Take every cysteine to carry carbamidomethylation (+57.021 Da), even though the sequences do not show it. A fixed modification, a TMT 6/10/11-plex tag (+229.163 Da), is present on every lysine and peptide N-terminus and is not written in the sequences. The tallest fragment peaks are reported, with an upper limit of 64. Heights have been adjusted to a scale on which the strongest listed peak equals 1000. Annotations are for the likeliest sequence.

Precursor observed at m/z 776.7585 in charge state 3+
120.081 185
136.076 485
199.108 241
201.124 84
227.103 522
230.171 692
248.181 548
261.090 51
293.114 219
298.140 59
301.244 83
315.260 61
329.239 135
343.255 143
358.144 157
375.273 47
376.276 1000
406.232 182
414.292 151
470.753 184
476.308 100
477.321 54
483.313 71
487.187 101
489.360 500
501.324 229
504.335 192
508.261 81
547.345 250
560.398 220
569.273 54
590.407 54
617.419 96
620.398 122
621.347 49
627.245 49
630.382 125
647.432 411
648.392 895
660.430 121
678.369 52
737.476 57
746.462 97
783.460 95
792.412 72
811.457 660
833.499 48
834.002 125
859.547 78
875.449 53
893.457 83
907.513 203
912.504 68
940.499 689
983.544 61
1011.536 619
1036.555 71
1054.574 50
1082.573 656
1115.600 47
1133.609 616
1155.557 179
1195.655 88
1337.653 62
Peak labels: 376.276 y1 | 648.392 b4 | 230.171 whole tag | 940.499 b6 | 811.457 b5 | 1082.573 b8 | 1011.536 b7 | 1133.609 y8 | 227.103 internal PE | 489.360 y2 | 136.076 immonium Y | 647.432 y4 | 199.108 internal PE-CO | 501.324 b3 | 560.398 y3 | 293.114 internal YE | 907.513 y6 | 120.081 immonium F | 358.144 internal PEM | 414.292 b2 | 343.255 b1 | 630.382 b4-H2O | 620.398 a4 | 487.187 internal PEME | 783.460 a5 | 1195.655 b9 | 483.313 b3-H2O | 1036.555 y7 | 912.504 a6 | 315.260 a1 | 983.544 a7 | 261.090 internal EM | 1054.574 a8 | 1115.600 y8-H2O
Assignment: LASFYEAAIPEMESAIK [secure]
Modified residues: only the fixed ones
Monoisotopic mass: 2327.2489 Da
Bond coverage: 15 of 16
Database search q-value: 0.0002
Protein: Activating signal cointegrator 1 complex subunit 2 (ASCC2, Q9H1I8)
Location: 279-295
Organism: Homo sapiens
Residues the ladder does not order: M12-E13

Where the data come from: The sample was taken from Homo sapiens. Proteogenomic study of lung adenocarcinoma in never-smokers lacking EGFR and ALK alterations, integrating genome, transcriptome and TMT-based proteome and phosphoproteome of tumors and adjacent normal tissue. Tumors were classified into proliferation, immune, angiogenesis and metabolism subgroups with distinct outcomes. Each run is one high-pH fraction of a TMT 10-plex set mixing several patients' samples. Experimental condition: material: lung tissue; clinical group: never-smoker lung adenocarcinoma without EGFR or ALK alteration; extract: tryptic peptides, high-pH reversed-phase fraction, global proteome; fraction: 3. Proteins were digested with trypsin. Fragmentation by HCD; spectra measured on Q Exactive.